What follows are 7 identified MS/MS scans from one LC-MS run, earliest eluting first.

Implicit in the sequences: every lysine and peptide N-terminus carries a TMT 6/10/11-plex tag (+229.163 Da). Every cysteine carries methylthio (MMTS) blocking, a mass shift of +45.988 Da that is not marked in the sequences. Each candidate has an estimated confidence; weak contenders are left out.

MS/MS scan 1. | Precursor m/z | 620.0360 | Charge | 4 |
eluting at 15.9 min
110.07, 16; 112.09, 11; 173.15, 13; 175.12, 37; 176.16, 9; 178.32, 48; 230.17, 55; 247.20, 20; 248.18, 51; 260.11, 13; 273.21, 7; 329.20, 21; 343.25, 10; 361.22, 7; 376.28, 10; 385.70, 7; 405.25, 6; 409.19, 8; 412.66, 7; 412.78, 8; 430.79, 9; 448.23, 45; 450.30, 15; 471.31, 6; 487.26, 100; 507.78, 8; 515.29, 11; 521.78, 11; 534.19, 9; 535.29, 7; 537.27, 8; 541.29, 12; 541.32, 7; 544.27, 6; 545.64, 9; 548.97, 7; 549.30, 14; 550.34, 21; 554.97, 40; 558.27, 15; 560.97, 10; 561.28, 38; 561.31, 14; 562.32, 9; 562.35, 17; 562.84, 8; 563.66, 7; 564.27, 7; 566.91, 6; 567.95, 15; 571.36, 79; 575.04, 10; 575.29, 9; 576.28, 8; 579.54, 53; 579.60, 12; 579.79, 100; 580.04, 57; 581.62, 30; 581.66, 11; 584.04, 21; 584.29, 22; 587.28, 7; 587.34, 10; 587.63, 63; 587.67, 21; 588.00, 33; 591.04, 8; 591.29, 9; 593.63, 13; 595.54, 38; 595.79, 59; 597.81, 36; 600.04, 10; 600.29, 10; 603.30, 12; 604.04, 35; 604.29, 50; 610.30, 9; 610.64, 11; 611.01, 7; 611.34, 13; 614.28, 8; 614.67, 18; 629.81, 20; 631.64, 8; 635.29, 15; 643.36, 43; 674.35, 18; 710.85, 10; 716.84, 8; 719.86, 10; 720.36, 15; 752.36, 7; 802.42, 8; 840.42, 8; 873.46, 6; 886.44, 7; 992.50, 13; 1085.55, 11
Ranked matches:
1. LQGDGGERM[Oxidation]S[Phospho]PEHRDPGSAR	firm
Monoisotopic mass: 2476.1117 Da
Precursor error: +1.3 ppm
Matched intensity: 31%
Backbone bonds with an ion: 9 of 19
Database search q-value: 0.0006
Observed mass: 2476.115 Da
Annotated peaks: 175.12 y1, 487.26 y5, 448.23 y8++, 561.28 y10++, 343.25 b1, 471.31 b2, 643.36 b4, 886.44 b7, 521.78 b8++, 595.79 y11-H3PO4++, 629.81 b10-H3PO4++, 595.54 parent-H3PO4++++, 604.04 parent-CH4SO++++, 409.19 int(HRD), 635.29 int(PEHRD), 110.07 immonium H, 112.09 immonium R-NH3, 230.17 whole tag, 604.29 parent-CH4SO++++ isotope

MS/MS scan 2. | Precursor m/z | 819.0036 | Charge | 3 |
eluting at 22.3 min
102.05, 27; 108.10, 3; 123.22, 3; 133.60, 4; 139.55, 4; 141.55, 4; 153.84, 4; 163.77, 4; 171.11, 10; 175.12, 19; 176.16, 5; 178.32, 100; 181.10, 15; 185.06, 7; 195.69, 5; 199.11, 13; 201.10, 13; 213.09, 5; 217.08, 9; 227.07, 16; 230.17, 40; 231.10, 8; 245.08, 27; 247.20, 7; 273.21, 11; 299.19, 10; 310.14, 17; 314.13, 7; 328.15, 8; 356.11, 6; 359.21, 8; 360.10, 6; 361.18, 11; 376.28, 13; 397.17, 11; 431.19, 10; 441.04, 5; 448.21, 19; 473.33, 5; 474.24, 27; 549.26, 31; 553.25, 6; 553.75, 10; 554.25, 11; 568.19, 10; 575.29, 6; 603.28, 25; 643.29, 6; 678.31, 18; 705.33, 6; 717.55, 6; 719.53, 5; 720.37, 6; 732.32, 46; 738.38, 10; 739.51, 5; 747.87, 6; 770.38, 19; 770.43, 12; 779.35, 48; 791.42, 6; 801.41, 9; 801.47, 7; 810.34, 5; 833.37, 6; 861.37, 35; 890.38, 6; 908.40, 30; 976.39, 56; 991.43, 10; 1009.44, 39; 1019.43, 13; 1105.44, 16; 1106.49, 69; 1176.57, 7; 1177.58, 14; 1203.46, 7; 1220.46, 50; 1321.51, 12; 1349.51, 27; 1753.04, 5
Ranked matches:
1. EDEEEDEDEPTETETSGER	firm
Monoisotopic mass: 2453.9881 Da
Precursor error: +0.4 ppm
Matched intensity: 68%
Backbone bonds with an ion: 17 of 18
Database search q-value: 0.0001
Observed mass: 2453.989 Da
Annotated peaks: 175.12 y1, 361.18 y3, 181.10 y3++, 448.21 y4, 549.26 y5, 678.31 y6, 779.35 y7, 908.40 y8, 1009.44 y9, 1106.49 y10, 553.75 y10++, 359.21 b1, 474.24 b2, 603.28 b3, 732.32 b4, 861.37 b5, 976.39 b6, 1105.44 b7, 1220.46 b8, 1349.51 b9, 431.19 y4-NH3, 890.38 y8-H2O, 991.43 y9-H2O, 575.29 a3, 833.37 a5, 1321.51 a9, 171.11 int(PT-CO), 199.11 int(PT), 213.09 int(TE-H2O), 217.08 int(DE-CO), 227.07 int(DE-H2O), 231.10 int(TE), 245.08 int(DE), 310.14 int(EPT-H2O), 328.15 int(EPT), 360.10 int(DED), 102.05 immonium E, 230.17 whole tag, 554.25 y10++ isotope

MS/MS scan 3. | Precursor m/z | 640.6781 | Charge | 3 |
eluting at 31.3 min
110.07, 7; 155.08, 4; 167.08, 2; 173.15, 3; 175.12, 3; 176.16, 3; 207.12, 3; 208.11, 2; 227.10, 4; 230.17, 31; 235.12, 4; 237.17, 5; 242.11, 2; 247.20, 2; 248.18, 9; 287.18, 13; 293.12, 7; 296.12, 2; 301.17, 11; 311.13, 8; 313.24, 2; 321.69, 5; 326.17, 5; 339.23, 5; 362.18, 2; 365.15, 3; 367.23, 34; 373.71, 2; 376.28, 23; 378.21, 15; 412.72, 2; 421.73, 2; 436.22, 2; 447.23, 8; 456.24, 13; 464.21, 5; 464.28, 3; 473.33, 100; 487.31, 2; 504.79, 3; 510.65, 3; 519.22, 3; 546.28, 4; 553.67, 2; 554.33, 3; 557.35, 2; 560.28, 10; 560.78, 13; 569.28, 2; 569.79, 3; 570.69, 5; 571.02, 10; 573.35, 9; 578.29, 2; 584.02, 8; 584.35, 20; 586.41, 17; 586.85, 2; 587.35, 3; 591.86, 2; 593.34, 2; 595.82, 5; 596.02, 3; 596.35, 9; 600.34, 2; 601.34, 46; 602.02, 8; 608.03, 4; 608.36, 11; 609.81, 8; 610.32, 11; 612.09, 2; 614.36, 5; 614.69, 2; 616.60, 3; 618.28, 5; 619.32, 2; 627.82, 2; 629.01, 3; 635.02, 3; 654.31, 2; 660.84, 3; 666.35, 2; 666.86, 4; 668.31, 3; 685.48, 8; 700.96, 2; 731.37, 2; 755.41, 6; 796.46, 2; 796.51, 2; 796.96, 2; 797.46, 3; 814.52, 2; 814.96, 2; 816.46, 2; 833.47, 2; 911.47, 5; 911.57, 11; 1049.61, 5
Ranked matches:
1. HPHPGSS[Phospho]PEVLPK	good
2. HPHPGS[Phospho]SPEVLPK	speculative
The fragments leave the site open.
Monoisotopic mass: 1919.0072 Da
Precursor error: +2.7 ppm
Matched intensity: 57%
Backbone bonds with an ion: 11 of 12
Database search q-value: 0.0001
Observed mass: 1919.012 Da
Annotated peaks (first sequence): 376.28 y1, 473.33 y2, 237.17 y2++, 586.41 y3, 685.48 y4, 814.52 y5, 911.57 y6, 367.23 b1, 464.28 b2, 601.34 b3, 301.17 b3++, 755.41 b5, 378.21 b5++, 421.73 b6++, 618.28 b9++, 796.51 y5-H2O, 412.72 b6-H2O++, 911.47 b7-H3PO4, 456.24 b7-H3PO4++, 569.28 b9-H3PO4++, 339.23 a1, 573.35 a3, 155.08 int(PG), 207.12 int(PH-CO), 227.10 int(PE), 235.12 int(PH), 242.11 int(PGS), 326.17 int(PEV), 110.07 immonium H, 230.17 whole tag, 569.79 b9-H3PO4++ isotope

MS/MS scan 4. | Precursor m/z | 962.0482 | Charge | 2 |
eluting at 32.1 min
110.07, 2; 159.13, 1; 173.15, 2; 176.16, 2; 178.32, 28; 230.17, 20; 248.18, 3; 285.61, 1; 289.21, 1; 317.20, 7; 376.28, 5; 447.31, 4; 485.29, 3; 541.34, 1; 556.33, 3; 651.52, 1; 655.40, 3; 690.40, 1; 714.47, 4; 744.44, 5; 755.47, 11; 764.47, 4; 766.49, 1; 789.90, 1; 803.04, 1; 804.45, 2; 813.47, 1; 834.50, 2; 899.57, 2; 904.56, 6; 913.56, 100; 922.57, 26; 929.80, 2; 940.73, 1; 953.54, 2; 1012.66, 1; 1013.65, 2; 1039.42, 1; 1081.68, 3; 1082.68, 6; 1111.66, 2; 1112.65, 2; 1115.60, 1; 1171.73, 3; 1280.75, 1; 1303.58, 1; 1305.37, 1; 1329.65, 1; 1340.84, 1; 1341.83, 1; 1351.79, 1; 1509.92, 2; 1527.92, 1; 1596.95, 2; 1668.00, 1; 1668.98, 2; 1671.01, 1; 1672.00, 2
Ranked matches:
1. SPAAVKS[Phospho]PAEAK	good
Monoisotopic mass: 1922.0847 Da
Precursor error: -1.5 ppm
Matched intensity: 21%
Backbone bonds with an ion: 8 of 11
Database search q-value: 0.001
Observed mass: 1922.082 Da
Annotated peaks: 376.28 y1, 447.31 y2, 744.44 y5, 317.20 b1, 485.29 b3, 556.33 b4, 655.40 b5, 1012.66 b6, 813.47 y6-H3PO4, 1340.84 y9-H3PO4, 1081.68 b7-H3PO4, 541.34 b7-H3PO4++, 289.21 a1, 953.54 parent-NH3++, 230.17 whole tag, 1013.65 b6 isotope

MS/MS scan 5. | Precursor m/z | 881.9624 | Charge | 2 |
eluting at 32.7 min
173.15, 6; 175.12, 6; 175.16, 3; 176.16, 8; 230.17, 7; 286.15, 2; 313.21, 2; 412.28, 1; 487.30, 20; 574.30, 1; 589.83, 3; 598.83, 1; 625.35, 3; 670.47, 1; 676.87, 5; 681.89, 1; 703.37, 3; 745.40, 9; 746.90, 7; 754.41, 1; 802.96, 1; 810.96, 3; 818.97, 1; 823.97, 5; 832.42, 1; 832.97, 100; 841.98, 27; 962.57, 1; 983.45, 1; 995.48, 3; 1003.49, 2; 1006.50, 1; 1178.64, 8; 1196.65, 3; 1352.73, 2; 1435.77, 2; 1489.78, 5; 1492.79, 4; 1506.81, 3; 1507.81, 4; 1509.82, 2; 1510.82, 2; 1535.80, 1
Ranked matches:
1. T[Phospho]KYETDAIQR	firm
Monoisotopic mass: 1761.9068 Da
Precursor error: +1.9 ppm
Matched intensity: 61%
Backbone bonds with an ion: 6 of 9
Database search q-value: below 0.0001
Observed mass: 1761.910 Da
Annotated peaks: 175.12 y1, 487.30 y4, 703.37 y6, 832.42 y7, 995.48 y8, 1352.73 y9, 676.87 y9++, 286.15 y2-NH3, 670.47 b2-H3PO4, 962.57 b4-H3PO4, 1178.64 b6-H3PO4, 589.83 b6-H3PO4++, 625.35 b7-H3PO4++, 681.89 b8-H3PO4++, 832.97 parent-H3PO4++, 230.17 whole tag

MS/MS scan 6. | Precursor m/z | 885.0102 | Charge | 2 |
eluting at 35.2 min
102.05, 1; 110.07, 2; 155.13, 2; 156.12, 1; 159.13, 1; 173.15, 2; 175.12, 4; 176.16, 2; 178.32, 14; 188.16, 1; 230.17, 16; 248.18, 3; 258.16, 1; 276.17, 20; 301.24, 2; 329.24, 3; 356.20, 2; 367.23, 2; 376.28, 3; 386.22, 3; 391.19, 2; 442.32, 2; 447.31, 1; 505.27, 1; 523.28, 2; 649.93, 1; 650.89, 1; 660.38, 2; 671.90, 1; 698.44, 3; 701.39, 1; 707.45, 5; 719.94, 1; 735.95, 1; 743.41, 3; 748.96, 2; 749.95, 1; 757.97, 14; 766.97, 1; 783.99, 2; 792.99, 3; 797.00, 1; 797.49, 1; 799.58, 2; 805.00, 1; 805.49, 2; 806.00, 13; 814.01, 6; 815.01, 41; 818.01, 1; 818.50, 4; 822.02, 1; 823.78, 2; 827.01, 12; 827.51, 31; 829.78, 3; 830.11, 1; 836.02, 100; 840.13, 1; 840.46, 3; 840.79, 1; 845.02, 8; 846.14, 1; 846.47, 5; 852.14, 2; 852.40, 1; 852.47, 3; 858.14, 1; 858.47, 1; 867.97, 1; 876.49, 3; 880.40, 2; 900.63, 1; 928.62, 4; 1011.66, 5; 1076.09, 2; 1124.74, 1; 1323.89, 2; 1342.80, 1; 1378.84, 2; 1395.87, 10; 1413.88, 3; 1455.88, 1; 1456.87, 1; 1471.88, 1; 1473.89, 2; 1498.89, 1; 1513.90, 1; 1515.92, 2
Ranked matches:
1. VLKET[Phospho]IRDTR	firm
Monoisotopic mass: 1768.0014 Da
Precursor error: +2.5 ppm
Matched intensity: 44%
Backbone bonds with an ion: 8 of 9
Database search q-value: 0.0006
Observed mass: 1768.006 Da
Annotated peaks: 175.12 y1, 276.17 y2, 391.19 y3, 660.38 y5, 329.24 b1, 442.32 b2, 799.58 b3, 928.62 b4, 258.16 y2-H2O, 743.41 y6-H3PO4, 1342.80 y9-H3PO4, 671.90 y9-H3PO4++, 1011.66 b5-H3PO4, 1124.74 b6-H3PO4, 1395.87 b8-H3PO4, 698.44 b8-H3PO4++, 748.96 b9-H3PO4++, 301.24 a1, 900.63 a4, 836.02 parent-H3PO4++, 876.49 parent-NH3++, 102.05 immonium E, 230.17 whole tag

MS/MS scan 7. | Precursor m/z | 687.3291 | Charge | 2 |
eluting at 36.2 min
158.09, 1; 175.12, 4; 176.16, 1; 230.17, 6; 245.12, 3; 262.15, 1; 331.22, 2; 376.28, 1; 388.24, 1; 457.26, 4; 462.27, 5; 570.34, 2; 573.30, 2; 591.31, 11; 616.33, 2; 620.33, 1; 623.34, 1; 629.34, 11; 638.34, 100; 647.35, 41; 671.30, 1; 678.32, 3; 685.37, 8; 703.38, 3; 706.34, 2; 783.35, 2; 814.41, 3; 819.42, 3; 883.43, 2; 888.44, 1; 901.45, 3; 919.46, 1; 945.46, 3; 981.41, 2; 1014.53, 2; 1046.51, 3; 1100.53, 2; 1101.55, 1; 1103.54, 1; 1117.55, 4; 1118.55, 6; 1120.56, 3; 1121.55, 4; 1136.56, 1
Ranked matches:
1. TGS[Phospho]LDESLSR	firm
Monoisotopic mass: 1372.6438 Da
Precursor error: -0.1 ppm
Matched intensity: 66%
Backbone bonds with an ion: 8 of 9
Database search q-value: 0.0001
Observed mass: 1372.644 Da
Annotated peaks: 175.12 y1, 262.15 y2, 462.27 y4, 591.31 y5, 706.34 y6, 819.42 y7, 331.22 b1, 388.24 b2, 783.35 b5, 158.09 y1-NH3, 245.12 y2-NH3, 573.30 y5-H2O, 888.44 y8-H3PO4, 945.46 y9-H3PO4, 457.26 b3-H3PO4, 570.34 b4-H3PO4, 685.37 b5-H3PO4, 814.41 b6-H3PO4, 901.45 b7-H3PO4, 981.41 b7-H2O, 1014.53 b8-H3PO4, 638.34 parent-H3PO4++, 678.32 parent-H2O++, 230.17 whole tag

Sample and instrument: Sample from Mus musculus. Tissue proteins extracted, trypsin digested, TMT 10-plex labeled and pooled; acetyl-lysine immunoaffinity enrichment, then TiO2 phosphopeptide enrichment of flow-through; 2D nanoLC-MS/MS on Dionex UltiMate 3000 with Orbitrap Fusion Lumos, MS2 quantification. Experimental condition: strain: C57BL/6J; material: quadriceps muscle; extract: TiO2 phosphopeptide enrichment (acetyl-lysine flow-through); sex: male; mixed groups: young, aged, aged + Corylin, pooled reference. Digestion was done with trypsin. MS used: Orbitrap Fusion Lumos.